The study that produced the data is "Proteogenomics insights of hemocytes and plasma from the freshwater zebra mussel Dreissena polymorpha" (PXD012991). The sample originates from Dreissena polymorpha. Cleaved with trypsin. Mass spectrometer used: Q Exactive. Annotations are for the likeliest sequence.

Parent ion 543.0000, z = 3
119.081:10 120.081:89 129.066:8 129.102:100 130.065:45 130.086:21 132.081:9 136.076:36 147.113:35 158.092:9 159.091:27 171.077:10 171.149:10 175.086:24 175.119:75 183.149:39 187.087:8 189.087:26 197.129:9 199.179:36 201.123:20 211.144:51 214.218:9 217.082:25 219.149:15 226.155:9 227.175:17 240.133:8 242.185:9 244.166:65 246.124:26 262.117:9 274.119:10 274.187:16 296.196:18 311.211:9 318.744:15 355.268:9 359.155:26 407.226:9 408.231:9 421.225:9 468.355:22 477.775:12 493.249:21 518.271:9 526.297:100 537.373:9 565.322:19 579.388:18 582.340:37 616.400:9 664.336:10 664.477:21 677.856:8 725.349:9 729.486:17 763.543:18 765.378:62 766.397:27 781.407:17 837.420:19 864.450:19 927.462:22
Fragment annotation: 147.113 is y1, 244.166 is y2, 407.226 is y3, 664.336 is y5, 765.378 is y6, 864.450 is y7, 227.175 is b2, 355.268 is b3, 468.355 is b4, 664.477 is b6, 763.543 is b7, 129.102 is y1-18, 130.086 is y1-17, 226.155 is y2-18, 199.179 is a2, 296.196 is internal PVV, 359.155 is internal TEQ, 136.076 is imm Y
Putative peptide: ILKLPVVVTEQYPK
Assignment confidence: 0.99
Mods: none; Molecular formula: C78H131N17O20; Backbone bonds with an ion: 10 of 13; Protein match: Isochorismatase-like domain-containing protein (DPMN_000926, A0A9D4MGT2); Position in protein: 48-61; Species: Dreissena polymorpha